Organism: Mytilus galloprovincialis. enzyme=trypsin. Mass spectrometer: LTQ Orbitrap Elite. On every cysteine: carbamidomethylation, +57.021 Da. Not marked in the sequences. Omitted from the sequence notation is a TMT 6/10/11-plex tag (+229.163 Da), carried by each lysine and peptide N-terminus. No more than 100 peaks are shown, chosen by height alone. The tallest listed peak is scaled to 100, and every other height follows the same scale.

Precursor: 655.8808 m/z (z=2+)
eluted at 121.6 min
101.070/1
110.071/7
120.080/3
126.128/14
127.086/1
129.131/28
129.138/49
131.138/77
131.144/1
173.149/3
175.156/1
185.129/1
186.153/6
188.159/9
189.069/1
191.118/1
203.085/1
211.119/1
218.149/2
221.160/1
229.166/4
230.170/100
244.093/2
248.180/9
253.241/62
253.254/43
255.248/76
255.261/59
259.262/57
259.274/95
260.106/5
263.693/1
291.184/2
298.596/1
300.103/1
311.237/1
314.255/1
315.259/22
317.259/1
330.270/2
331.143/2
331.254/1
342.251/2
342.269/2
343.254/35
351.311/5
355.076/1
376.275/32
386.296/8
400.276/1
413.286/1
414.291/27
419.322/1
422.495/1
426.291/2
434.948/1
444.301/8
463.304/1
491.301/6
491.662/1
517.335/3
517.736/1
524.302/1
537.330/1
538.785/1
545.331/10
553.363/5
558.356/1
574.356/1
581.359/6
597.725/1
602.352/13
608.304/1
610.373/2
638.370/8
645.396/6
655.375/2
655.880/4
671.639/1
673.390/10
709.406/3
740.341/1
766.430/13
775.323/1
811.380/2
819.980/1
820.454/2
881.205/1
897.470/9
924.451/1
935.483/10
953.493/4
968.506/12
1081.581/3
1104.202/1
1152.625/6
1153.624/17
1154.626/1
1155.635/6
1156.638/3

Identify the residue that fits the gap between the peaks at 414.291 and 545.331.
A gap of 131.040 fits methionine (M), residue mass 131.040.

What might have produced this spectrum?
1. LAMGAFDK (prob. 0.99)

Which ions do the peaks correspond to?
120.08: imm. F, 126.13: tag reporter, 129.13: tag reporter, 129.14: tag reporter, 131.14: tag reporter, 131.14: tag reporter, 230.17: whole tag, 260.11: int(AMG), 315.26: a1+, 331.14: int(AMGA), 343.25: b1+, 376.28: y1+, 386.30: a2+, 414.29: b2+, 491.30: y2+, 517.34: a3+, 545.33: b3+, 574.36: a4+, 602.35: b4+, 638.37: y3+, 645.40: a5+, 655.88: precursor++, 673.39: b5+, 709.41: y4+, 766.43: y5+, 820.45: b6+, 897.47: y6+, 935.48: b7+, 968.51: y7+

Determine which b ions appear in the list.
b1, b2, b3, b4, b5, b6 and b7.

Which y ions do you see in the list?
y1, y2, y3, y4, y5, y6 and y7.

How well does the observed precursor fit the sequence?
The theoretical m/z is 655.8808, which gives an error of 0.0 ppm.